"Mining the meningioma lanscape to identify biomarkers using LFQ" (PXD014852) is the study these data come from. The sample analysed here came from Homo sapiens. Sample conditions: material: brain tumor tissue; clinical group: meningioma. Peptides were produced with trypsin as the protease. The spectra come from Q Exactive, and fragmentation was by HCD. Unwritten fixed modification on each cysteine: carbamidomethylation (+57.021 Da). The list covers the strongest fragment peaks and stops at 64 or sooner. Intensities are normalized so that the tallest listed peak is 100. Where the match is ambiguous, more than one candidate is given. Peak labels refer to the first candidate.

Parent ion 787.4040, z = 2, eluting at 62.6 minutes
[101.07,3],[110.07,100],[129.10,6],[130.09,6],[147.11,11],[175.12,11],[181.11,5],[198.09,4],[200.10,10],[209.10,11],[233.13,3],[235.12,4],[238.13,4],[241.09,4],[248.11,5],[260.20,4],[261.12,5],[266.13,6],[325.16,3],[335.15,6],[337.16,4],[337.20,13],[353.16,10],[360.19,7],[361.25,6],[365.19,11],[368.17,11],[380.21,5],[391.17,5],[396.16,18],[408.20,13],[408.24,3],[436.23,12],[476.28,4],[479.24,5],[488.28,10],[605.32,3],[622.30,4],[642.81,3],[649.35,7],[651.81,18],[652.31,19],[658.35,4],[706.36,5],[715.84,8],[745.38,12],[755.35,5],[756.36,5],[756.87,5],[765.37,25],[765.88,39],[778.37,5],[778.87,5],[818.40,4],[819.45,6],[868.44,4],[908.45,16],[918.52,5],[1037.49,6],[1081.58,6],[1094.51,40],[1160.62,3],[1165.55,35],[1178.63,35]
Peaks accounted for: 147.11 = y1; 260.20 = y2; 361.25 = y3; 476.28 = y4; 605.32 = y5; 706.36 = y6; 819.45 = y7; 918.52 = y8; 1081.58 = y9; 1178.63 = y10; 658.35 = y11++; 396.16 = b3; 755.35 = b6; 868.44 = b7; 129.10 = y1-H2O; 130.09 = y1-NH3; 1160.62 = y10-H2O; 649.35 = y11-H2O++; 241.09 = b2-H2O; 368.17 = a3; 360.19 = internal PYV; 101.07 = Q immonium; 110.07 = H immonium
Interpretation: (carb)-SQHPYVLTEDTLK (more likely than not)
Neutral mass: 1572.793 Da